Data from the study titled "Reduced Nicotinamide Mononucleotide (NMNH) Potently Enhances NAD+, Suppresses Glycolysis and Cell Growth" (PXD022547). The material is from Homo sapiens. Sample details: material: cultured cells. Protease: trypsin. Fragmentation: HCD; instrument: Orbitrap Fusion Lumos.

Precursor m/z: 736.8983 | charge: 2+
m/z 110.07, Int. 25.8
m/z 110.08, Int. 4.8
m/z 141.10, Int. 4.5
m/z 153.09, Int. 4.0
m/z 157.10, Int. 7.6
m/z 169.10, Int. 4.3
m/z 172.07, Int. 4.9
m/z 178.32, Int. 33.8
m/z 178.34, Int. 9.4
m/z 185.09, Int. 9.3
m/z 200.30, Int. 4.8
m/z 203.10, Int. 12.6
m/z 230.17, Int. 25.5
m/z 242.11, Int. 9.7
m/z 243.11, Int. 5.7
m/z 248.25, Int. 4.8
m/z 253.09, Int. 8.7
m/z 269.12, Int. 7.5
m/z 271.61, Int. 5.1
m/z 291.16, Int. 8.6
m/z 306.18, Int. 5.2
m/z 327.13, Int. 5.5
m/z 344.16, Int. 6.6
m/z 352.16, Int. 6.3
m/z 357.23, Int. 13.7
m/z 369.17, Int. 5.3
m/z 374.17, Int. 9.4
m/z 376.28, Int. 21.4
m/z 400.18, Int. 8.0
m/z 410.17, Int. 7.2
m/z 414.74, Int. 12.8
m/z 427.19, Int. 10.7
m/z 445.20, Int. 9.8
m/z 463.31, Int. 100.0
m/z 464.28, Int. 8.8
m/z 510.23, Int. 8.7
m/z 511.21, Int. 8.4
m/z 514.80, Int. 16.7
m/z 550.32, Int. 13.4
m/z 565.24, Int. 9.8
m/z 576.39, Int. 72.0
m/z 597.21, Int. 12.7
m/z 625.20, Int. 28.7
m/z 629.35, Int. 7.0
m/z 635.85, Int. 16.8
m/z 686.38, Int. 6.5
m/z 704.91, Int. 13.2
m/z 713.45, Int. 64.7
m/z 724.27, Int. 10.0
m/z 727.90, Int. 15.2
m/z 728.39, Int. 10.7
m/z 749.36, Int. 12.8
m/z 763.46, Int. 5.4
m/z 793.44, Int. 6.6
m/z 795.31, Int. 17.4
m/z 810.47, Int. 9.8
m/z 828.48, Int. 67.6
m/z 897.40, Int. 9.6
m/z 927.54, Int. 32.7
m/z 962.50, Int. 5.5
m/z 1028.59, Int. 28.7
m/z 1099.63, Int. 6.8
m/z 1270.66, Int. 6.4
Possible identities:
1) TTGNATVDHLSK[+229.1629] - firm
Modifications: a TMT 6/10/11-plex tag on K12
Elemental formula: C59[13C]4H106N17[15N]O22
Monoisotopic mass: 1471.7834 Da
Precursor mass error: -0.9 ppm
Bond coverage: 10 of 11
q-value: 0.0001
Organism: Homo sapiens
Residues whose order the peaks leave open: G3-N4
Peak assignments: 463.31 y2 | 576.39 y3 | 828.48 y5 | 713.45 y4 | 927.54 y6 | 1028.59 y7 | 110.07 immonium H | 230.17 cleaved tag | 376.28 y1 | 635.85 y10++ | 514.80 y7++ | 727.90 parent-H2O++ | 550.32 y8++ | 203.10 b2 | 728.39 parent-NH3++ | 427.19 b5-H2O | 445.20 b5 | 810.47 y5-H2O | 242.11 b3-H2O | 897.40 b9 | 374.17 b4 | 185.09 b2-H2O | 464.28 y6++ | 253.09 internal-DH | 1099.63 y8 | 344.16 internal-TGNA | 686.38 y11++ | 352.16 internal-VDH | 243.11 internal-GNA | 172.07 internal-GN